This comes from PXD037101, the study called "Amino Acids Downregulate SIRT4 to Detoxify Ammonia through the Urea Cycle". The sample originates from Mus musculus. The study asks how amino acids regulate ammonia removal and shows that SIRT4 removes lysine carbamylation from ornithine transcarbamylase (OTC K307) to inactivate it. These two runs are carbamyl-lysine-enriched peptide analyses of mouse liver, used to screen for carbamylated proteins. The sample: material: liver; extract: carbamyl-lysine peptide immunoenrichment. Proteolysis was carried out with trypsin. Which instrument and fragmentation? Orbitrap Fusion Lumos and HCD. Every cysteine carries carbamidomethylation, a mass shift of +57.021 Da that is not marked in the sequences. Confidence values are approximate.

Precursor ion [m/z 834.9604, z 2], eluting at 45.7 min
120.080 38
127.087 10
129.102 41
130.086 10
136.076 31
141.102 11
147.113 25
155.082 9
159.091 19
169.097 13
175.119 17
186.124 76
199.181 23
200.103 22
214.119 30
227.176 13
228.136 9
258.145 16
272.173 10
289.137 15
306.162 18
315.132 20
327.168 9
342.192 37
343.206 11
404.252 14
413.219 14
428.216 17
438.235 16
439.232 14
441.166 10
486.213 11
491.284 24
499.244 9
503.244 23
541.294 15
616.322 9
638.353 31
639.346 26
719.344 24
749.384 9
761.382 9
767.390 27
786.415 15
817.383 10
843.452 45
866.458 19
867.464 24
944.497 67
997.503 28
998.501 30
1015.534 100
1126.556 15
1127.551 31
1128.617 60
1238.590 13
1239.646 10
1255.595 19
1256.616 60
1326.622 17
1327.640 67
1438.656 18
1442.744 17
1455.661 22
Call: LLDAQLATGGLICPAR
How sure: 0.99
Elemental formula: C72H125N21O22S
Error: +2.0 ppm
Backbone bonds with an ion: 10 of 15
Source protein: Epiplakin (Eppk1, Q8R0W0)
Residues: 401-416
Taxon: Mus musculus
Marked peaks:
120.080 38 ?
127.087 10 ?
129.102 41 ?
130.086 10 ?
136.076 31 ?
141.102 11 ?
147.113 25 ?
155.082 9 ?
159.091 19 ?
169.097 13 ?
175.119 17 y1
186.124 76 ?
199.181 23 a2
200.103 22 ?
214.119 30 ?
227.176 13 b2
228.136 9 int GGL
258.145 16 ?
272.173 10 ?
289.137 15 ?
306.162 18 ?
315.132 20 int DAQ
327.168 9 ?
342.192 37 ?
343.206 11 y3
404.252 14 ?
413.219 14 ?
428.216 17 int LDAQ
438.235 16 ?
439.232 14 ?
441.166 10 ?
486.213 11 y4-NH3
491.284 24 ?
499.244 9 ?
503.244 23 y4
541.294 15 b5
616.322 9 y5
638.353 31 ?
639.346 26 ?
719.344 24 ?
749.384 9 ?
761.382 9 ?
767.390 27 ?
786.415 15 y7
817.383 10 ?
843.452 45 y8
866.458 19 b9-NH3
867.464 24 ?
944.497 67 y9
997.503 28 ?
998.501 30 y10-NH3
1015.534 100 y10
1126.556 15 ?
1127.551 31 ?
1128.617 60 y11
1238.590 13 ?
1239.646 10 y12-NH3
1255.595 19 ?
1256.616 60 ?
1326.622 17 ?
1327.640 67 ?
1438.656 18 ?
1442.744 17 y14
1455.661 22 ?
Apparently also in the isolation window: NVQAEEMVEFSSGLK (2+, m/z 834.40): y1 147.11, b2 214.12, y4 404.25, y5 491.28, y6 638.35, y7 767.39, y9 997.50, y12 1326.62